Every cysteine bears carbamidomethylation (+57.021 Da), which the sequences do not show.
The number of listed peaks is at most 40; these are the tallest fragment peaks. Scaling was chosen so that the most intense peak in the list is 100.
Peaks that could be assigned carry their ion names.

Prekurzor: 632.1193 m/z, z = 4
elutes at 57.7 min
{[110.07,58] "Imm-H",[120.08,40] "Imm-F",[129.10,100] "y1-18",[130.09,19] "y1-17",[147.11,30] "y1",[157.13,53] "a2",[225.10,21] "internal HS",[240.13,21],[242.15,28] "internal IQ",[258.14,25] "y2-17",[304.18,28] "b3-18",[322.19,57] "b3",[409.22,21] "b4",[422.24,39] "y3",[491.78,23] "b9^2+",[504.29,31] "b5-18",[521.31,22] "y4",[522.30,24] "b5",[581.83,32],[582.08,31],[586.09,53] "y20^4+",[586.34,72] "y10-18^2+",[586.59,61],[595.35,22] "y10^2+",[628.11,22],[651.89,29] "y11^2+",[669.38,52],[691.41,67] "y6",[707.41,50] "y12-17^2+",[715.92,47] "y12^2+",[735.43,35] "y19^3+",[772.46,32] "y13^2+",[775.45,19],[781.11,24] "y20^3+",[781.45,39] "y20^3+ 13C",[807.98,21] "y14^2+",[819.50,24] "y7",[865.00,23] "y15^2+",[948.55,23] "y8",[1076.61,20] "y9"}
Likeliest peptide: AIHSIFKNAIQLLQEKGLVFQK, probability 99%
Formula: C118H193N31O30
Monoisotopic mass: 2524.4530 Da
Share of listed intensity explained: 83%
Organism: Homo sapiens
Observed mass: 2524.448 Da

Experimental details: Material from Homo sapiens was analysed. Protein cleavage by trypsin. These are HCD spectra.